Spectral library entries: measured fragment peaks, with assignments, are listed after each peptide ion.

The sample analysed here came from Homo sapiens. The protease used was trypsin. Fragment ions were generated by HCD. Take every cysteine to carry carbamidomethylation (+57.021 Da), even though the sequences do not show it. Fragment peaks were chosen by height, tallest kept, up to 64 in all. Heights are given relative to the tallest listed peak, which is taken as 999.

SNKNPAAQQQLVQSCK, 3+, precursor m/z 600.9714
> 1015.55;612
> 990.50;323 (y8)
> 973.47;310 (y8-NH3)
> 958.53;199
> 924.32;269
> 922.39;394
> 862.44;566 (y7)
> 845.42;256 (y7-NH3)
> 844.48;157
> 811.40;194 (b8)
> 785.87;159
> 755.40;169
> 745.42;862
> 738.37;175
> 737.88;150
> 734.38;764 (y6)
> 683.34;349 (b7)
> 666.32;224 (b7-NH3)
> 632.34;456
> 621.30;850 (y5)
> 615.31;217
> 612.31;279 (b6)
> 595.28;171 (b6-NH3)
> 550.78;180 (y9-H2O++)
> 522.23;623 (y4)
> 505.20;377 (y4-NH3)
> 504.28;199
> 487.25;183 (y8-H2O++ isotope)
> 486.75;164 (y8-H2O++)
> 478.75;152
> 470.24;163 (b9++)
> 456.22;318 (AQQQ internal)
> 444.22;538 (b4)
> 439.19;166
> 394.17;788 (y3)
> 376.22;169
> 368.20;165 (PAAQ internal)
> 357.15;220
> 340.12;159
> 307.14;292 (y2)
> 292.66;248
> 271.14;184 (b5++)
> 257.12;212 (QQ internal)
> 251.10;516
> 249.16;416
> 243.11;167
> 240.13;181 (PAA internal)
> 240.10;219
> 217.08;139
> 202.08;155 (b2)
> 200.10;180 (AQ internal)
> 186.09;661
> 185.06;178 (b2-NH3)
> 159.08;217
> 158.09;655
> 157.06;172
> 147.11;411 (y1)
> 141.07;155
> 136.08;685
> 130.09;172 (y1-NH3)
> 129.10;999 (y1-H2O)
> 110.07;198
> 102.05;154
> 101.07;547 (immonium Q)
Confidence: confident